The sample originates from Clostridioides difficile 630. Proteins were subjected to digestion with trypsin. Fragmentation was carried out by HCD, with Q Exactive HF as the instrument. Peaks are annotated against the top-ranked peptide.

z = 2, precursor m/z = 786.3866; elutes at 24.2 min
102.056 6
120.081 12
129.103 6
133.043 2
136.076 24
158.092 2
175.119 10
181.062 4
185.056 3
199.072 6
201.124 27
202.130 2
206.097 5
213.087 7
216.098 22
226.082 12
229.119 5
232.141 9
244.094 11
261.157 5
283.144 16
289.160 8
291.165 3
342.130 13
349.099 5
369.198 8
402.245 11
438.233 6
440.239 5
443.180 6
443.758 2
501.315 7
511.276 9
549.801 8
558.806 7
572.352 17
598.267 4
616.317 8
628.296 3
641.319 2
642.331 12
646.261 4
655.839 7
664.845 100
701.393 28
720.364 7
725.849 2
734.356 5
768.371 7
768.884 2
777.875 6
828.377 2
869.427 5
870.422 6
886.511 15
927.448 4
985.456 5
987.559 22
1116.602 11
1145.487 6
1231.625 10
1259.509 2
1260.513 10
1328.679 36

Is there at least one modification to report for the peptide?
Yes. Present: carbamidomethylation on K7.

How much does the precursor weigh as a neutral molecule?
1570.759 Da, the result of (m/z minus 1.00728) times 2.

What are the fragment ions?
102.056,immonium E
158.092,y1-NH3
175.119,y1
213.087,int(PD)
216.098,a2
226.082,b2-H2O
244.094,b2
289.160,y2
342.130,int(EPD)
402.245,y3
443.180,int(PDET)
443.758,y7++
501.315,y4
549.801,y9-H2O++
558.806,y9++
572.352,y5
616.317,y10++
628.296,int(PDETK(cam))
655.839,y11-H2O++
664.845,y11++
701.393,y6
720.364,y12-H2O++
777.875,precursor-NH3++
886.511,y7
987.559,y8
1116.602,y9
1231.625,y10
1328.679,y11

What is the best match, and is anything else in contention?
NEPDETK(cam)EAVINR
Confidence: 90%

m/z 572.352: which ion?
At m/z 572.352 the ion is y5, which denotes the last 5 residues (AVINR), charge 1+.

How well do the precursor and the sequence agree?
The mass error is 0.0 ppm, as the calculated m/z is 786.3866.

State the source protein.
Electron transfer flavoprotein subunit alpha (etfA3, Q18AQ5), residues 167 to 179.

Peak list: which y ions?
y1, y2, y3, y4, y5, y6, y7, y8, y9, y10 and y11.